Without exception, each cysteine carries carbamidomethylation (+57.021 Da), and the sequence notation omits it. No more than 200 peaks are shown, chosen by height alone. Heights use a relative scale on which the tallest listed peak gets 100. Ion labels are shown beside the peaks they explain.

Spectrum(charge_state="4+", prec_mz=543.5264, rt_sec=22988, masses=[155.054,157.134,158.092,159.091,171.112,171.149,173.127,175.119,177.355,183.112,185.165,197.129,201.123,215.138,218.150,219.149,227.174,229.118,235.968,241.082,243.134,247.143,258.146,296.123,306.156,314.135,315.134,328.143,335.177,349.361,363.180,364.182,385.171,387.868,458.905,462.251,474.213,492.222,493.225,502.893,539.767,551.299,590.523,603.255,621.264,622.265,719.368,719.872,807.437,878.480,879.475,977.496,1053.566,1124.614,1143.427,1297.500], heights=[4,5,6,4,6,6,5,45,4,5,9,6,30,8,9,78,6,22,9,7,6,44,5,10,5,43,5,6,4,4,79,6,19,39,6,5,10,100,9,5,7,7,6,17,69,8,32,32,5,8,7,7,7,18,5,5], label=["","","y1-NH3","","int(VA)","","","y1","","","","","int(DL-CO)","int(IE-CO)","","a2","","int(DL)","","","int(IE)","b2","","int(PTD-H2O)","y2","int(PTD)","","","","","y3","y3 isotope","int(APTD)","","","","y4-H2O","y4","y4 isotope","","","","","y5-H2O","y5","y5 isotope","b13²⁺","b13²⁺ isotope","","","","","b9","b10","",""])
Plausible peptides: {"FVVDLKDHVAPTDIEEGMR": "99%"}
Modified residues: none; Theoretical neutral mass: 2170.0729 Da; Precursor error: +1.7 ppm; Share of listed intensity explained: 77%; Cleavages seen: 9 of 18; From protein: 26S proteasome regulatory subunit 7 (TRIADDRAFT_37893, B3S088); Location: 122-140; Precursor neutral mass: 2170.076 Da

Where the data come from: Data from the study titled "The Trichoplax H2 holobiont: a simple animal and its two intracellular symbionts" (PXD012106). The origin of the sample is Trichoplax sp. H2. Metaproteomics of whole Trichoplax H2 animals hosting two intracellular bacterial symbionts. Pooled samples of 10 or 30 individuals were analysed to characterise symbiont physiology. No experimental contrast between conditions is designed. For digestion, trypsin was used. Spectra were recorded on Q Exactive using HCD fragmentation.